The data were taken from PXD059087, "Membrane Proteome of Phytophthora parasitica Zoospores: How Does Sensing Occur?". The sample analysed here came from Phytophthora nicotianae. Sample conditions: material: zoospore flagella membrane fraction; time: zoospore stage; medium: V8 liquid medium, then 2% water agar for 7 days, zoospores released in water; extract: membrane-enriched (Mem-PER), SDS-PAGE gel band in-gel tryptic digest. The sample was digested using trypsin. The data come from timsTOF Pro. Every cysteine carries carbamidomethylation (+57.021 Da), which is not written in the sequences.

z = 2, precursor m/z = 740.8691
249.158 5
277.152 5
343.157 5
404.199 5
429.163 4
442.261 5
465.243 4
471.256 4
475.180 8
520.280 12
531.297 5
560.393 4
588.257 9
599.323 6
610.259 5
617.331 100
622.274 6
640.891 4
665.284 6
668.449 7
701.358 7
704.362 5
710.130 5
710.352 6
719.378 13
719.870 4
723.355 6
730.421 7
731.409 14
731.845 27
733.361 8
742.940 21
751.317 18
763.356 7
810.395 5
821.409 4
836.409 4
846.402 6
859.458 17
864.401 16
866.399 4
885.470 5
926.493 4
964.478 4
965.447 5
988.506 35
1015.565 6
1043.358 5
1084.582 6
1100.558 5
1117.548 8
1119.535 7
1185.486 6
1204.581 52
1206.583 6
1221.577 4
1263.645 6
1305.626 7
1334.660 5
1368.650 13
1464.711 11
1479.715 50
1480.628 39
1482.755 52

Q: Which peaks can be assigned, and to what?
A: 617.331: y5, 1204.581: y10, 988.506: y8, 751.317: b6, 859.458: y7, 864.401: b7, 520.280: y4, 1117.548: y9, 730.421: y6, 622.274: b5, 599.323: y5-18, 846.402: b7-18, 249.158: a2, 277.152: b2, 836.409: a7

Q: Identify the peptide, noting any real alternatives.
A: LYSEEELPPEFK
P(correct): 99%

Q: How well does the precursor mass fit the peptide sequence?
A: Since the calculated m/z is 740.8639, the error works out to +7.0 ppm.

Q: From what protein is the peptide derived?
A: Transcriptional activator Myb (AM587_10017153, W2GPK1), residues 171 to 182; the same sequence is also encoded elsewhere (other genes: 1).